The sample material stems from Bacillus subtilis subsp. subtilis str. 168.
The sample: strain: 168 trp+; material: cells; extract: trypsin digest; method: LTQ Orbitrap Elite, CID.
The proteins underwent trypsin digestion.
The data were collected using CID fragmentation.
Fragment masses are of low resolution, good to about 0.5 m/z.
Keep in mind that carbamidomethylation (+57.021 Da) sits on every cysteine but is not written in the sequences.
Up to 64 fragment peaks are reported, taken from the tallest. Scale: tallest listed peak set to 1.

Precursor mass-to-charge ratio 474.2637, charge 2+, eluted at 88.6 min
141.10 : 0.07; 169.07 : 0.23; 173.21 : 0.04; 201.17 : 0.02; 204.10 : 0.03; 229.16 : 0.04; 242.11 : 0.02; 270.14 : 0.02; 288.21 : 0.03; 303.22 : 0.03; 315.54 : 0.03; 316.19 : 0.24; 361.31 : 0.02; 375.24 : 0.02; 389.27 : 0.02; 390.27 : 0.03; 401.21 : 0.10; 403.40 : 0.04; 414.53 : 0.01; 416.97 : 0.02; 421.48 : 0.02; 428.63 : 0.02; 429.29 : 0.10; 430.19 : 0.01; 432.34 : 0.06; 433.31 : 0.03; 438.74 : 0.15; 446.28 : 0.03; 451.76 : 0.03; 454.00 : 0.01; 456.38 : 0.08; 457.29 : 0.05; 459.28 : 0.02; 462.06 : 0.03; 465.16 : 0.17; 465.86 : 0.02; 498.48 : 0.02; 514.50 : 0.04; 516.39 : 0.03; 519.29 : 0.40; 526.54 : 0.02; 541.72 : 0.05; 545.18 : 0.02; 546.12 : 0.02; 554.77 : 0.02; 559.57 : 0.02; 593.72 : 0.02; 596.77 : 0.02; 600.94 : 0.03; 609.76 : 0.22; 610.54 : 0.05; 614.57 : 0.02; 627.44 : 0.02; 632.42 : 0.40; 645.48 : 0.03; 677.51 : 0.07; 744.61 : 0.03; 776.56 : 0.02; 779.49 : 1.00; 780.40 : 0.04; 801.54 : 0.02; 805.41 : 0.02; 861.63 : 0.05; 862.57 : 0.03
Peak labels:
mz,ion
204.10,y_2
303.22,y_3
432.34,y_4
519.29,y_5
632.42,y_6
779.49,y_7
390.27,y_7²⁺
169.07,b_2
316.19,b_3
429.29,b_4
516.39,b_5
645.48,b_6
627.44,b_6-H2O
141.10,a_2
288.21,a_3
465.16,parent-H2O²⁺
430.19,b_4 13C
780.40,y_7 13C
Best match: [Delta:H(2)C(2)]-AAFLSEVGK
Confidence: more likely than not